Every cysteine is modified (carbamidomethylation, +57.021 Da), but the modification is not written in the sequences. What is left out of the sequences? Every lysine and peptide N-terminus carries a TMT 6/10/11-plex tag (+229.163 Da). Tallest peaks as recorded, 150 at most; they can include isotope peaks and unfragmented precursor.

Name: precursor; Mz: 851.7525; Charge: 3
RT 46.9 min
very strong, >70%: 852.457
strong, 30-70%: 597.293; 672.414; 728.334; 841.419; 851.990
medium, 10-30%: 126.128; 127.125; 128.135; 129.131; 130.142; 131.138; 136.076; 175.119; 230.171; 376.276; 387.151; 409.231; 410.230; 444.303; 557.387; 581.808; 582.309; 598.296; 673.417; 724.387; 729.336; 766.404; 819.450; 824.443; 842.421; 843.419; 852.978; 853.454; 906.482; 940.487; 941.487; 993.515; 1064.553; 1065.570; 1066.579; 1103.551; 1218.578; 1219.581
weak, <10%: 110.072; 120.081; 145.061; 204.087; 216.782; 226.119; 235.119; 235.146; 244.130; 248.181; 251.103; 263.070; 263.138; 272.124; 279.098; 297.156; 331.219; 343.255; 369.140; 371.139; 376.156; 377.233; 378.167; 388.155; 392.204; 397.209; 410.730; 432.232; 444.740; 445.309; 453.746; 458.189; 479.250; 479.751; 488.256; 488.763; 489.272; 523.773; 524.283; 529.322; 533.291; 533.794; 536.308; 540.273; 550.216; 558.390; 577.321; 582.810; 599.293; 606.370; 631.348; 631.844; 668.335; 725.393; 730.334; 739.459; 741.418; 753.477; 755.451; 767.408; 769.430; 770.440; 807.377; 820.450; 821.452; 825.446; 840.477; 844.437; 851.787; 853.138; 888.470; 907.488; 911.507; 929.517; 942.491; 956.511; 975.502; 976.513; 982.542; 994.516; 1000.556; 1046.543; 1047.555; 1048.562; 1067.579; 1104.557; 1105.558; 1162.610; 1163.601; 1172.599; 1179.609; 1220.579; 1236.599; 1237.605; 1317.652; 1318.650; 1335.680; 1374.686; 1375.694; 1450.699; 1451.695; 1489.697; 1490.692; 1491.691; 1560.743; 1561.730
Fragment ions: [(175.119, "y1 +R"), (409.231, "y3 +PH"), (540.273, "y4 +M"), (597.293, "y5 +G"), (728.334, "y6 +M"), (841.419, "y7 +I"), (940.487, "y8 +V"), (1103.551, "y9 +Y"), (1218.578, "y10 +D"), (1317.652, "y11 +V"), (1489.697, "y13 +N(deam)G"), (1560.743, "y14 +A"), (331.219, "b1 +T"), (444.303, "b2 +I"), (557.387, "b3 +I"), (672.414, "b4 +D"), (819.450, "b5 +M(ox)"), (906.482, "b6 +S"), (993.515, "b7 +S"), (1064.553, "b8 +A"), (1236.599, "b10 +N(deam)G"), (1335.680, "b11 +V"), (1450.699, "b12 +D"), (392.204, "y3-NH3"), (755.451, "b5-CH4SO"), (888.470, "b6-H2O"), (929.517, "b7-CH4SO"), (975.502, "b7-H2O"), (1000.556, "b8-CH4SO"), (1046.543, "b8-H2O"), (1172.599, "b10-CH4SO"), (235.119, "int PH"), (235.146, "int YV-CO"), (251.103, "int DY-CO"), (263.070, "int DM(ox)"), (263.138, "int YV"), (272.124, "int N(deam)GV"), (279.098, "int DY"), (376.156, "int IDM(ox)"), (378.167, "int VDY"), (387.151, "int N(deam)GVD"), (110.072, "immonium H"), (136.076, "immonium Y"), (230.171, "cleaved tag"), (126.128, "reporter ion"), (127.125, "reporter ion"), (128.135, "reporter ion"), (129.131, "reporter ion"), (130.142, "reporter ion"), (131.138, "reporter ion"), (388.155, "int N(deam)GVD 13C"), (445.309, "b2 13C"), (558.390, "b3 13C"), (598.296, "y5 13C"), (673.417, "b4 13C"), (729.336, "y6 13C"), (730.334, "y6 13C2"), (820.450, "b5 13C"), (821.452, "b5 13C2"), (842.421, "y7 13C"), (843.419, "y7 13C2"), (907.488, "b6 13C"), (941.487, "y8 13C"), (942.491, "y8 13C2"), (976.513, "b7-H2O 13C"), (994.516, "b7 13C"), (1047.555, "b8-H2O 13C"), (1048.562, "b8-H2O 13C2"), (1104.557, "y9 13C"), (1105.558, "y9 13C2"), (1219.581, "y10 13C"), (1220.579, "y10 13C2"), (1237.605, "b10 13C"), (1318.650, "y11 13C"), (1451.695, "b12 13C"), (1490.692, "y13 13C"), (1491.691, "y13 13C2")]
Peptide call: TIIDM(ox)SSAN(deam)GVDYVIMGMPHR - 0.90
PTMs: oxidation on M5 and deamidation on N9 | Elemental formula: C106[13C]4H178N27[15N]O35S3 | Calculated monoisotopic mass: 2552.2276 Da | Bonds covered: 18 of 20 | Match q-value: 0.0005 | Species: Rattus norvegicus

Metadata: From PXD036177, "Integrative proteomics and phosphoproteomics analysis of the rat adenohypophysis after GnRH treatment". Taxonomy: Rattus norvegicus. The peptides come from proteins digested with trypsin. Instrument: Q Exactive HF, HCD.